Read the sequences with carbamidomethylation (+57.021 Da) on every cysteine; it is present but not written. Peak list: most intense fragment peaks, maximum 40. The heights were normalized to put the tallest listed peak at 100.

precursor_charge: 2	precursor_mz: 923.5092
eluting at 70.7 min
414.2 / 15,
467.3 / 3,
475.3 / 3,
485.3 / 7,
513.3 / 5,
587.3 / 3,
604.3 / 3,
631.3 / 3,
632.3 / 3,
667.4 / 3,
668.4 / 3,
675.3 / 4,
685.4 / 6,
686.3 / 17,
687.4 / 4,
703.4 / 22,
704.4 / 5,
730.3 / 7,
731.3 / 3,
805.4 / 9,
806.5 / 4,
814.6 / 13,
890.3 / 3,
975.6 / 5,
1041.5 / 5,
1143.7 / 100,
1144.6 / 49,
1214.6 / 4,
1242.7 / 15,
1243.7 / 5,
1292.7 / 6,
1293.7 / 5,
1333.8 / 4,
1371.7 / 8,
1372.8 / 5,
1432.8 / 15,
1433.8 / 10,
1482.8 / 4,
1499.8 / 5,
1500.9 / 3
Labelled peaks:
414.2 → y(4)
513.3 → y(5) +V
805.4 → y(7) +YE
975.6 → y(9) +GI
1143.7 → y(11) +PA
1242.7 → y(12) +V
1371.7 → y(13) +E
1499.8 → y(14) +Q
814.6 → y(15)²⁺ +K
475.3 → b(4)
604.3 → b(5) +E
703.4 → b(6) +V
1041.5 → b(10)
1333.8 → b(12) +YE
667.4 → b(12)²⁺
1432.8 → b(13) +V
1482.8 → y(14)-NH3
587.3 → b(5)-NH3
685.4 → b(6)-H2O
686.3 → b(6)-NH3
675.3 → a(6)
687.4 → b(6)-NH3 iso1
704.4 → b(6) iso1
806.5 → y(7) iso1
1144.6 → y(11) iso1
1243.7 → y(12) iso1
1372.8 → y(13) iso1
1433.8 → b(13) iso1
1500.9 → y(14) iso1
ID: AFKQEVPAGIYEVPIGK - very strong
Modified residues: none
Elemental formula: C87H136N20O24
Intensity explained: 88%
Bond coverage: 9 of 16
Organism: Mesomycoplasma hyopneumoniae
Observed mass: 1845.004 Da

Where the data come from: Organisms in this study: Mesomycoplasma hyopneumoniae 232 and Mycoplasma feriruminatoris. Sample details: strain: 232; material: cells; medium: Hayflick medium without glucose with 0.5% sodium pyruvate; time: 48 h growth. Protease: trypsin. The peptide ions were fragmented by CID; the mass spectrometer was LTQ Orbitrap Velos. Expect fragment mass errors of up to 0.5 m/z.